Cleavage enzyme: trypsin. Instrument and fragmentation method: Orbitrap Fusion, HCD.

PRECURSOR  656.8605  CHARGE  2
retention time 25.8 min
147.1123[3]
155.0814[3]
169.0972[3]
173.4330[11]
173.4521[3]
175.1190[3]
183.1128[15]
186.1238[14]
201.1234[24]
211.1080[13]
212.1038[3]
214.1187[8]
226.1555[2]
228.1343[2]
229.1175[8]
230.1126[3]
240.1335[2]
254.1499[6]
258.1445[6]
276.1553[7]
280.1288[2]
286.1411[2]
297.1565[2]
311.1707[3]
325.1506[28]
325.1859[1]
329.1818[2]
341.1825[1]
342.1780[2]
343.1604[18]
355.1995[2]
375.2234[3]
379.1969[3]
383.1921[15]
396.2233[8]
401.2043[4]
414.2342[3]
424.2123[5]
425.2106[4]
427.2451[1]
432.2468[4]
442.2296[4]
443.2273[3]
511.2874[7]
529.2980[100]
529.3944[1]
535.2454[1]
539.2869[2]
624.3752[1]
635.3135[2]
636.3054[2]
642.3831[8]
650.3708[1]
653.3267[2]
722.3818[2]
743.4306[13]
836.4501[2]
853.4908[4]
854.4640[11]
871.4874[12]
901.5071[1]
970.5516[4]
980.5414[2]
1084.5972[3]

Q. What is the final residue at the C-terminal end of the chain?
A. The residue is lysine (K).

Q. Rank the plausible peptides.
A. EVNVQTIPGVEK - almost certain

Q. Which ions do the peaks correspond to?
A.
147.1123  y(1)
155.0814  int. PG
186.1238  int. VN-CO
201.1234  a(2)
211.1080  b(2)-H2O
212.1038  int. QT-H2O
214.1187  int. VN
228.1343  int. VQ
229.1175  b(2)
230.1126  int. QT
254.1499  int. PGV
258.1445  y(2)-H2O
276.1553  y(2)
286.1411  int. GVE
311.1707  int. VQT-H2O
325.1506  b(3)-H2O
329.1818  int. VQT
342.1780  int. NVQ
343.1604  b(3)
375.2234  y(3)
383.1921  int. PGVE
414.2342  y(4)-H2O
427.2451  y(8)-H2O^2+
432.2468  y(4)
442.2296  b(4)
443.2273  int. NVQT
511.2874  y(5)-H2O
529.2980  y(5)
624.3752  y(6)-H2O
642.3831  y(6)
653.3267  b(6)-H2O
743.4306  y(7)
854.4640  y(8)-NH3
871.4874  y(8)
970.5516  y(9)
1084.5972  y(10)

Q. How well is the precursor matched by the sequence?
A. The deviation from the calculated m/z of 656.8590 is +2.3 ppm.